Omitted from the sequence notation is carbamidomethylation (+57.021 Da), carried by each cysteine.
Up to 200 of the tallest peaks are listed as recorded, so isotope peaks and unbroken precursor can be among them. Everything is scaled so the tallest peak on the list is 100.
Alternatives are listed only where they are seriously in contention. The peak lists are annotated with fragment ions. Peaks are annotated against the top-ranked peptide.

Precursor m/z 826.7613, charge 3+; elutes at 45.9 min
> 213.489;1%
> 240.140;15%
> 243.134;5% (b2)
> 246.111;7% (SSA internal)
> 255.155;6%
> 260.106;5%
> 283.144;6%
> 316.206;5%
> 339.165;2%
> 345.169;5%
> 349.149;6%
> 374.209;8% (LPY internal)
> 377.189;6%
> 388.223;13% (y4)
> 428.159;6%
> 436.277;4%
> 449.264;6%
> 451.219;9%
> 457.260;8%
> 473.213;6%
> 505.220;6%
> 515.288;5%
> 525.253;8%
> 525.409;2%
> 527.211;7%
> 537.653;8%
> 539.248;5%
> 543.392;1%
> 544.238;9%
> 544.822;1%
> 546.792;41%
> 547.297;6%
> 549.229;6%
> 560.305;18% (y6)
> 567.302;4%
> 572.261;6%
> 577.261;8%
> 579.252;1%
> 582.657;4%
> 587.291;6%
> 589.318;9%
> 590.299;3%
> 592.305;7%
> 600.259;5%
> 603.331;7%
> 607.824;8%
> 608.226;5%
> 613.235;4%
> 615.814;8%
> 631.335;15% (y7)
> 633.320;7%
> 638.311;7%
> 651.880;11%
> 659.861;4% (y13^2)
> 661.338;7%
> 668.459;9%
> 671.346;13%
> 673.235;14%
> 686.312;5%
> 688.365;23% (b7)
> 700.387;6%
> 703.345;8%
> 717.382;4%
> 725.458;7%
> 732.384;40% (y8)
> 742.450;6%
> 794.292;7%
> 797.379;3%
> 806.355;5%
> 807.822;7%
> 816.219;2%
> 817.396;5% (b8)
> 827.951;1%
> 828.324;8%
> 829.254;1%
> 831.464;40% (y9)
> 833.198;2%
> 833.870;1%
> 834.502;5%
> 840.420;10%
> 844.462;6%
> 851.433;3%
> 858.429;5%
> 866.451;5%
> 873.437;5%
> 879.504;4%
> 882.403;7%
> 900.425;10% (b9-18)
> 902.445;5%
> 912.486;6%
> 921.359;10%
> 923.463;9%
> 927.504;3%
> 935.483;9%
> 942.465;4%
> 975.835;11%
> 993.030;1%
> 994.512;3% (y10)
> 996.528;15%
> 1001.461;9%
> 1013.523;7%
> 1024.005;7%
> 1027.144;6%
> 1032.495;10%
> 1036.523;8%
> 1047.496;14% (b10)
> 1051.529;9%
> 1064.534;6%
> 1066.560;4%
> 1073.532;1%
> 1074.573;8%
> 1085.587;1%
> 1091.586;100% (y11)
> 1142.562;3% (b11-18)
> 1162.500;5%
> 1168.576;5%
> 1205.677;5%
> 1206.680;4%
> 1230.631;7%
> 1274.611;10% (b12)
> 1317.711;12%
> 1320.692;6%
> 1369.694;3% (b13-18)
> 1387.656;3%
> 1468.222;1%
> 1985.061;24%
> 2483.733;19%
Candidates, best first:
#1 IELSSSAETEINLPYVTATASGPK (confidence 90%)
Mods: none
Calculated mass: 2477.2537 Da
Precursor mass error: +3.4 ppm
Intensity explained: 31%
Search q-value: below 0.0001
Source protein: Chaperone protein DnaK (dnaK, A5FGL1)
Location: 265-288
Taxon: Flavobacterium johnsoniae
Observed mass: 2477.262 Da

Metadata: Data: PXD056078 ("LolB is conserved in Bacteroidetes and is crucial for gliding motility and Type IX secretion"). The sample comes from Flavobacterium johnsoniae. The proteins were cleaved with trypsin. The mass spectrometer was timsTOF Pro.